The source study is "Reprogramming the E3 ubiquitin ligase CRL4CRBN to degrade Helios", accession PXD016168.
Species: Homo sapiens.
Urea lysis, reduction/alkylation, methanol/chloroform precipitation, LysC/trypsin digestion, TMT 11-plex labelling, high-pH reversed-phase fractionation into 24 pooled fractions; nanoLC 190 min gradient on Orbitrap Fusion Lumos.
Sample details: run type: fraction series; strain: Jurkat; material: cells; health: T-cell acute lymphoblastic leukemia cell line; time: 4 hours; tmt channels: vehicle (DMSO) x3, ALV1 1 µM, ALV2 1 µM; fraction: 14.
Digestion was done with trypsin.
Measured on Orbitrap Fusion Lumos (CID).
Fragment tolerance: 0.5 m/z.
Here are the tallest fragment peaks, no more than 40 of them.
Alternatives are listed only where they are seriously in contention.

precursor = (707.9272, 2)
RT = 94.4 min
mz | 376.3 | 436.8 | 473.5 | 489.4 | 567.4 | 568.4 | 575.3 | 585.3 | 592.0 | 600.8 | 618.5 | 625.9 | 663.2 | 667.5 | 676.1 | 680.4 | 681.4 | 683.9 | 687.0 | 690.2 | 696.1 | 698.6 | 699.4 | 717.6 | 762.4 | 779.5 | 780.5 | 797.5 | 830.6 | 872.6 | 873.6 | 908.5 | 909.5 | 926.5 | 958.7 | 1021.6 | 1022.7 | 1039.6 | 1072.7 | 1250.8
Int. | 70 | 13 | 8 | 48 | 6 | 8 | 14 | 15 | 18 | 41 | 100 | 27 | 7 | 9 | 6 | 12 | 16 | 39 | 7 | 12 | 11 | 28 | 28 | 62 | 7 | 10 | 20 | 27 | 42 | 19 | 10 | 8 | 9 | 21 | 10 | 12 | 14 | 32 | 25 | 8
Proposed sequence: TLQNQLVELK(+229.16), probability 99%
Modified residues: a TMT 6/10/11-plex tag on K10
Calculated monoisotopic mass: 1413.8394 Da
Cleavages seen: 8 of 9
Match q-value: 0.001
From protein: Microtubule-actin cross-linking factor 1, isoforms 1/2/3/4/5 (MACF1, Q9UPN3)
Position in protein: 4877-4886
Measured neutral mass: 1413.840 Da
Stretches of unproven order: T1-L2
Assignments: 376.3 y1, 489.4 y2, 618.5 y3, 717.6 y4, 830.6 y5, 958.7 y6, 1072.7 y7, 600.8 y8++, 585.3 b5, 698.6 b6, 797.5 b7, 926.5 b8, 1039.6 b9, 592.0 y8-H2O++, 567.4 b5-H2O, 568.4 b5-NH3, 680.4 b6-H2O, 681.4 b6-NH3, 779.5 b7-H2O, 780.5 b7-NH3, 908.5 b8-H2O, 909.5 b8-NH3, 1021.6 b9-H2O, 1022.7 b9-NH3